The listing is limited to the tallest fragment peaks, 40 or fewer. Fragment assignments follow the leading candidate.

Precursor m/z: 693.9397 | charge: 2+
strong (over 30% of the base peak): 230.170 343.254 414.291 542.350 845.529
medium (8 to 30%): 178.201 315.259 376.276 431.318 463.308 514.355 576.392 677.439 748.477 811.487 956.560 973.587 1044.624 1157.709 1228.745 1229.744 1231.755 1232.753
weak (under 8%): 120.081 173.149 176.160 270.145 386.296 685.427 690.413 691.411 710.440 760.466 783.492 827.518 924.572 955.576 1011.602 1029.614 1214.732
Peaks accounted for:
ion	m/z
cleaved tag	230.17
internal PAT	270.15
a(1)	315.26
b(1)	343.25
y(1)	376.28
a(2)	386.30
b(2)	414.29
y(2)	463.31
a(3)	514.36
b(3)	542.35
y(3)	576.39
y(4)	677.44
parent-NH3^2+	685.43
b(5)	710.44
y(5)	748.48
a(6)	783.49
b(6)	811.49
y(6)-H2O	827.52
y(6)	845.53
b(7)	924.57
y(7)-H2O	955.58
y(7)-NH3	956.56
y(7)	973.59
b(8)	1011.60
y(8)	1044.62
Matches:
#1 [TMT6plex]-LAQPATLSK[TMT6plex] (confidence 99%)
Formula: C57[13C]8H113N13[15N]2O17; Calculated monoisotopic mass: 1385.8648 Da; Mass error: +0.0 ppm; Bonds covered: 8 of 8; Protein: Vitamin K-dependent protein C (Proc, P33587); Residues: 305-313; Protein's organism: Mus musculus; Measured neutral mass: 1385.865 Da; Stretches of unproven order: none

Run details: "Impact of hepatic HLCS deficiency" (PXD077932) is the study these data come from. Sampled organism(s): Mus musculus. Experimental condition: run type: fraction series; material: liver; genotype: Hlcs floxed; time: 24 h fasted; tmt mix: eGFP-injected control and iCre-injected Hlcs liver knockout; fraction: 10. Protease: trypsin. The instrument in this experiment was Orbitrap Fusion Lumos; ions were fragmented by HCD.